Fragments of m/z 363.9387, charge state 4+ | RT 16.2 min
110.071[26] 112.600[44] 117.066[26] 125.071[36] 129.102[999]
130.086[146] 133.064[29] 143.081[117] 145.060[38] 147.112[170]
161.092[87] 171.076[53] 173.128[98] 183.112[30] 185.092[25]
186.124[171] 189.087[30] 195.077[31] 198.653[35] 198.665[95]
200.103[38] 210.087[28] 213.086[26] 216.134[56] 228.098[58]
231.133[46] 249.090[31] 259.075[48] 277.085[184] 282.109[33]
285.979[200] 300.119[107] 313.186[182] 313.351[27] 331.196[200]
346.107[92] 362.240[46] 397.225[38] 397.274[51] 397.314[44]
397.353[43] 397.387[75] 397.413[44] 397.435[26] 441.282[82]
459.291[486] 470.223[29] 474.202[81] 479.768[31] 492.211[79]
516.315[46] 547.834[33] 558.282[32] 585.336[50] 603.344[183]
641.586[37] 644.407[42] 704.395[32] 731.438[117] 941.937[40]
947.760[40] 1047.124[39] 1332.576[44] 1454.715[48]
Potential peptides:
- KM[Oxidation]ESLGSTSGKPSK: 90%
- M[Oxidation]ESLGSTSGKPSKK: 10%
Precursor error: -2.3 ppm; Bonds covered: 7 of 13; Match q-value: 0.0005; Protein match: Peptidyl-prolyl cis-trans isomerase (Q26565); Taxon: Schistosoma mansoni; Observed mass: 1451.726 Da; Stretches of unproven order: K1-S4, L5-S7, P12-S13
Matched peaks (best match):
129.102 y1-H2O
130.086 y1-NH3
147.112 y1
216.134 y2-H2O
313.186 y3-H2O
331.196 y3
441.282 y4-H2O
459.291 y4
474.202 b4-H2O
492.211 b4
516.315 y5
585.336 y6-H2O
603.344 y6
704.395 y7

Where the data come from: Taxon: Schistosoma mansoni. Dissected worm fragments were sonicated, denatured with RapiGest, reduced, alkylated and trypsin-digested; 700 ng of peptides per run were separated over a 90 min gradient on a Q Exactive HF in positive mode with Top16 DDA. Recorded for this sample: material: esophageal fragment of adult worm; time: adult, 45 days after mouse infection. Protein cleavage by trypsin. Spectra from Q Exactive HF.